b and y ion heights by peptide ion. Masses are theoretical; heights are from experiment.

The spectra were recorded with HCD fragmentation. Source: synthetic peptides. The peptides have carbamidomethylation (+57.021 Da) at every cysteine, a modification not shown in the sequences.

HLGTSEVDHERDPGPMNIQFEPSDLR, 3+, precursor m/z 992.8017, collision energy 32
175.119, 204 y1
251.150, 768 b2
288.203, 999 y2
409.219, 49 b4
587.315, 281 y5
625.294, 115 b6
688.813, 168 b12^2
839.389, 129 b8
858.406, 41 y15^2
863.426, 76 y7
976.448, 77 b9
991.484, 95 y8
1057.490, 66 b19^2
1069.508, 272 y18^2
1218.611, 47 y10
1335.117, 43 y23^2
1363.627, 225 y24^2
1376.619, 66 b12
1446.705, 56 y12
1600.779, 179 y14

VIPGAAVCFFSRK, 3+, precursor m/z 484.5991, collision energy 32
147.113, 55 y1
213.160, 300 b2
269.161, 212 y4^2
303.214, 35 y2
342.695, 46 y5^2
390.246, 237 y3
422.710, 127 y6^2
472.245, 85 y7^2
507.763, 115 y8^2
537.314, 440 y4
543.282, 149 y9^2
571.792, 488 y10^2
620.319, 999 y11^2
676.861, 5 y12^2
684.383, 421 y5
844.413, 610 y6
943.482, 260 y7
1014.519, 172 y8
1085.556, 83 y9
1142.578, 186 y10

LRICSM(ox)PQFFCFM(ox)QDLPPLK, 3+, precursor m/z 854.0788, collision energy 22
147.113, 127 y1
270.192, 19 b2
357.250, 113 y3
389.191, 29 b6^2
454.302, 999 y4
479.257, 24 y8^2
501.747, 122 b8^2
543.307, 41 b4
552.792, 50 y9^2
567.386, 55 y5
575.281, 205 b9^2
632.807, 74 y10^2
648.815, 114 b10^2
682.413, 43 y6
706.341, 67 y11^2
728.830, 79 b11^2
777.375, 320 b6
779.875, 58 y12^2
802.365, 28 b12^2
810.472, 75 y7
875.882, 55 b13^2
892.431, 174 y14^2
939.912, 46 b14^2
957.507, 68 y8
997.425, 162 b15^2
1002.486, 86 b8
1053.967, 447 b16^2
1102.493, 35 b17^2
1104.576, 94 y9
1149.554, 91 b9
1207.562, 60 b19^2
1264.606, 175 y10
1296.623, 66 b10
1411.675, 99 y11
1456.653, 18 b11
1558.743, 55 y12